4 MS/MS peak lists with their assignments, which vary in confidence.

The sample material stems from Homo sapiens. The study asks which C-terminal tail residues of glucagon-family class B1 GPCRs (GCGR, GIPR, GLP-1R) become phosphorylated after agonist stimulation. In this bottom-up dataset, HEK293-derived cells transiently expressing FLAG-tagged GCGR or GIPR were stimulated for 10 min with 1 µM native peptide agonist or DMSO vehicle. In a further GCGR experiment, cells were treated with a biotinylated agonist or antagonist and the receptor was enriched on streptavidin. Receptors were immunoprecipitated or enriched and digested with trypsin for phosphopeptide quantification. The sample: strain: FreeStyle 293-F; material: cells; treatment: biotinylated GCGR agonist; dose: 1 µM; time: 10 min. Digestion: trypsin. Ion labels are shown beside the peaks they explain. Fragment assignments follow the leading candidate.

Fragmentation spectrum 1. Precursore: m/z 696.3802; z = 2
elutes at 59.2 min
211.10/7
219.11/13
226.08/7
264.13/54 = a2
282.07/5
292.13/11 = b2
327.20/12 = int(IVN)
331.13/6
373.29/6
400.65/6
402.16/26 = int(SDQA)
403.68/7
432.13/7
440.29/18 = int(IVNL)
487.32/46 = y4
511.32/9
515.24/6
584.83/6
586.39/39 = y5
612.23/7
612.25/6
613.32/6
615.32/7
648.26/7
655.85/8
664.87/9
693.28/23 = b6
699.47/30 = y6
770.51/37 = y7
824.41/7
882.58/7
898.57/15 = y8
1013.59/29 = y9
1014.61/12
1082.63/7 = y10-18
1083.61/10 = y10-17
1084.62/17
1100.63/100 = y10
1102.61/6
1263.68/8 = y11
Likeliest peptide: [Carbamidomethyl]-AYSDQAIVNLLK
Probability: 80%
Alternative assignments: anything else - 20%
Measured neutral mass: 1390.746 Da

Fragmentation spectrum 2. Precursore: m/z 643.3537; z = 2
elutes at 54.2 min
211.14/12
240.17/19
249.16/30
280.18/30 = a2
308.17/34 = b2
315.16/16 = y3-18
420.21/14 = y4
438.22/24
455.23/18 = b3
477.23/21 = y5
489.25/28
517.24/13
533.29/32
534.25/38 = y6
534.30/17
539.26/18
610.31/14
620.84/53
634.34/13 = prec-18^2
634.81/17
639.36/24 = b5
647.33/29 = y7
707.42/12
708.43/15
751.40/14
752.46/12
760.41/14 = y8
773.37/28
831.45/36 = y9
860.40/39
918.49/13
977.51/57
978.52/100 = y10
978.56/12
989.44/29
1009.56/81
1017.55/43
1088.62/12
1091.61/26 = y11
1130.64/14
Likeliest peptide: [Carbamidomethyl]-HLFAILGGSEGK
Probability: 70%
Alternative assignments: H[Carbamidomethyl]LFAILGGSEGK - 20%
The doubt is over which residue is modified.
Measured neutral mass: 1284.693 Da

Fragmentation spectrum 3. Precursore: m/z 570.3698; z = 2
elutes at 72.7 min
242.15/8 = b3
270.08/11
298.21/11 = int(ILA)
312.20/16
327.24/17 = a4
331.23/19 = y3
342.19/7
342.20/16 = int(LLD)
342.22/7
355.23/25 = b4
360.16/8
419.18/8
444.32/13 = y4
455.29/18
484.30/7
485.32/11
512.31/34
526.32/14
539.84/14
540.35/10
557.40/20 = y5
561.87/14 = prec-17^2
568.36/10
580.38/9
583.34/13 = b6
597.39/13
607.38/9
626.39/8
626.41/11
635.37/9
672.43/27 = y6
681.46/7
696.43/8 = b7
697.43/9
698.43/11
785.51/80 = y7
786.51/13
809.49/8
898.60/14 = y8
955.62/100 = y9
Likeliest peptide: ALGLLDIILAK
Probability: 99%
Alternative assignments: -
Formula: C54H98N12O14
Theoretical neutral mass: 1138.7325 Da
Measured neutral mass: 1138.725 Da

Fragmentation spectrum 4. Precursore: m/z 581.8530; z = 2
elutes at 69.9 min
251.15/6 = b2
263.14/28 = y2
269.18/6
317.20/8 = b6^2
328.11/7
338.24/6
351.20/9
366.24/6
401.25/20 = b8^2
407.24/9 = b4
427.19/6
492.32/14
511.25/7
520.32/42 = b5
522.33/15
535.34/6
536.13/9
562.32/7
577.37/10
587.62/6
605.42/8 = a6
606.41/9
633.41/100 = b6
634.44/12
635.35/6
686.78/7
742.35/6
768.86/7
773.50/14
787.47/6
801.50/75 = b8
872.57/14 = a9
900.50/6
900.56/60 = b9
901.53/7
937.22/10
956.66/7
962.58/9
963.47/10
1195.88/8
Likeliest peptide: HLGVILPAVML
Probability: 99%
Alternative assignments: -
Formula: C55H95N13O12S
Theoretical neutral mass: 1161.6944 Da
Measured neutral mass: 1161.691 Da